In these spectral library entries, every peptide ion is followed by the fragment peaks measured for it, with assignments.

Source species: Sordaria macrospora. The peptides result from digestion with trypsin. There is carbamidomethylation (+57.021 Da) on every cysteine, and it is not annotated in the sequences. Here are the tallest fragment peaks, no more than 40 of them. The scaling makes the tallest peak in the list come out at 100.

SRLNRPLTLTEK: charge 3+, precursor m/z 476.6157
102.0526|6%, 120.0807|3%, 129.1025|34% [y1-H2O+], 130.0861|31% [y1-NH3+], 147.1127|29% [y1+], 227.1130|6% [b2-NH3+], 240.1336|6%, 244.1400|4% [b2+], 258.1446|9% [y2-H2O+], 276.1555|4% [y2+],
300.1903|4%, 377.2037|3% [y3+], 461.2671|4% [b8-NH3++], 461.9403|4%, 504.3077|3%, 512.3228|17%, 540.8344|3%, 554.8369|18%, 591.3343|4% [y5+], 605.3540|6%,
610.3401|7% [b5-NH3+], 627.3668|13% [b5+], 649.8809|10%, 650.3737|24%, 801.4708|5% [y7+], 820.4719|4% [b7-NH3+], 912.8585|4%, 921.5294|6% [b8-NH3+], 938.5518|19% [b8+], 1051.6370|19% [b9+],
1124.6899|30% [a10+], 1134.6702|41% [b10-H2O+], 1152.6830|44% [b10+], 1169.6906|6%, 1184.6993|7% [y10+], 1237.6995|17%, 1253.7300|98% [a11+], 1263.7185|11% [b11-H2O+], 1281.7258|100% [b11+], 1409.8271|22%
Probability correct: 99%

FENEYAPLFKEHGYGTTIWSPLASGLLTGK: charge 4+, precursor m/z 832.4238
244.0857|6%, 249.1231|10% [a2+], 277.1180|11% [b2+], 282.1808|5% [internal APL], 305.1812|12% [y3+], 391.1602|6% [b3+], 407.1553|8% [internal NEY], 418.2656|6% [y4+], 520.2039|9% [b4+], 588.3711|12% [y6+],
675.4045|30% [y7+], 683.2719|5% [b5+], 737.2715|4% [b6-NH3+], 746.4410|56% [y8+], 754.3041|11% [b6+], 785.4321|4%, 859.5283|21% [y9+], 938.5604|3% [y10-H2O+], 956.5768|100% [y10+], 983.9619|4%,
984.4525|6% [b17-NH3++], 1040.9974|4%, 1043.6115|21% [y11+], 1050.0001|6%, 1112.5363|4%, 1113.0107|4%, 1177.5493|4% [b20-NH3++], 1213.5908|7%, 1229.6819|6% [y12+], 1231.6051|5%,
1326.6851|5%, 1344.6931|14%, 1415.7190|6%, 1530.7598|4%, 1599.7705|7%, 1617.8186|11%, 1948.8734|5%, 1984.8752|6%, 2069.9773|6%, 2371.0979|10% [b20+]
Probability correct: 99%

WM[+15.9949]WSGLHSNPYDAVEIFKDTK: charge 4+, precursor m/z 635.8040
201.1234|8%, 215.1393|8%, 230.1493|18% [y2-H2O+], 233.1286|13%, 242.1278|12%, 248.1604|100% [y2+], 253.0974|72%, 270.1234|14% [b2-CH4SO+], 276.1702|15% [internal FK], 301.7907|7%,
334.1213|38% [b2+], 363.1857|17% [y3+], 376.1502|31% [internal PYD], 391.1979|16% [internal FKD], 491.2849|18% [y4+], 504.2792|9% [internal IFKD], 615.3107|10%, 633.3221|15%, 638.3514|63% [y5+], 705.2915|8%,
713.3619|6% [y12++], 737.2958|8% [b12-NH3++], 751.4375|38% [y6+], 752.4258|14%, 782.3591|17%, 862.4640|22% [y7-H2O+], 880.4783|82% [y7+], 971.4177|16%, 979.5480|15% [y8+], 980.5357|9%,
1042.4481|9%, 1050.5696|14% [y9+], 1157.5073|17%, 1165.6110|25% [y10+], 1178.5574|9%, 1304.5464|7%, 1375.5608|6%, 1425.7097|7% [y12+], 1490.6123|10% [b12+], 1561.6453|8% [b13+]
Probability correct: 99%

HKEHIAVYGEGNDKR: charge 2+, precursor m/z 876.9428
126.4446|8%, 129.1026|31%, 130.8993|5%, 175.1191|25% [y1+], 179.9673|6%, 240.8889|5%, 248.1497|12% [b2-H2O+], 266.1616|27% [b2+], 303.2139|83% [y2+], 377.1920|12% [b3-H2O+],
395.2034|21% [b3+], 423.1959|8%, 424.6762|6%, 504.2714|7%, 532.2643|7% [b4+], 536.2865|6%, 589.3130|12% [y5+], 617.3556|8% [a5+], 645.3446|22% [b5+], 744.3635|12% [y13++],
775.3680|27% [y7+], 808.3981|14% [y14++], 815.4557|16% [b7+], 867.9335|9% [parent-H2O++], 938.4250|47% [y8+], 1037.4858|18% [y9+], 1108.5369|100% [y10+], 1221.6189|33% [b11+], 1358.6621|49% [y12+], 1359.6943|9%,
1450.6482|47% [b13+], 1487.7317|80% [y13+], 1502.0044|11%, 1577.6240|10%, 1615.8435|13% [y14+]
Probability correct: 99%